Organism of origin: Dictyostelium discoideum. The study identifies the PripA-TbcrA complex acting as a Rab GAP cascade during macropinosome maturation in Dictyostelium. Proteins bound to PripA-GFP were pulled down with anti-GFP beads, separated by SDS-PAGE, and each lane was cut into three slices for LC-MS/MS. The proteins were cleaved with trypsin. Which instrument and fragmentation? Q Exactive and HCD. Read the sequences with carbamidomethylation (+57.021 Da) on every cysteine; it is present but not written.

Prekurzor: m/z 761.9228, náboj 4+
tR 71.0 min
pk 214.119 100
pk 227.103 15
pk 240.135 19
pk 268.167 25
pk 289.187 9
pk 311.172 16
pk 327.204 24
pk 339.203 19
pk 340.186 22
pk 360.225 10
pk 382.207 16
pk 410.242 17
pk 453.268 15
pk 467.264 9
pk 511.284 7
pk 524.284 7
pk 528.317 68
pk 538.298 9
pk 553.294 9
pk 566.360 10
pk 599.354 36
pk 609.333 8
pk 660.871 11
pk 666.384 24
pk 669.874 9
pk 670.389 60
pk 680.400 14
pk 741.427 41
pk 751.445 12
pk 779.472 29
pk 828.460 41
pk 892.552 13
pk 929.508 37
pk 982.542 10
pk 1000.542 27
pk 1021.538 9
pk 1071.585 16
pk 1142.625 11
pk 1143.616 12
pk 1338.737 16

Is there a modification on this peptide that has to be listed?
No.

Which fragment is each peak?
y3 +AAK = 289.187, y4 +A = 360.225, y6 +PA = 528.317, y7 +A = 599.354, y8 +A = 670.389, y9 +A = 741.427, y10 +S = 828.460, y11 +T = 929.508, y12 +A = 1000.542, y13 +A = 1071.585, y14 +A = 1142.625, y16 +PV = 1338.737, y16^2 = 669.874, b2 +VN = 214.119, b3 +I = 327.204, b5 +PE = 553.294, b6 +L = 666.384, b7 +L = 779.472, b8 +L = 892.552, y6-NH3 = 511.284, y12-H2O = 982.542, y16-H2O^2 = 660.871, internal-PE = 227.103, internal-AAP = 240.135, internal-APV = 268.167, internal-AAAP = 311.172, internal-AAPV = 339.203, internal-IPE = 340.186, internal-PAAAA = 382.207, internal-PVAAA = 410.242, internal-PELLL = 566.360, internal-PELLLN = 680.400

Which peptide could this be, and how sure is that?
VNIPELLLNAGSSGAAGAAPVAAATSAAAPAAAAK
Reliability: firm, 99%

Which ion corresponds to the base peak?
m/z 214.119 is assigned as b2, that is, the first 2 residues (VN), charge 1+.

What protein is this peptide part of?
Large ribosomal subunit protein P1 (rplp1, P22684), residues 56 to 90.

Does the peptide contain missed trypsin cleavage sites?
No missed cleavages.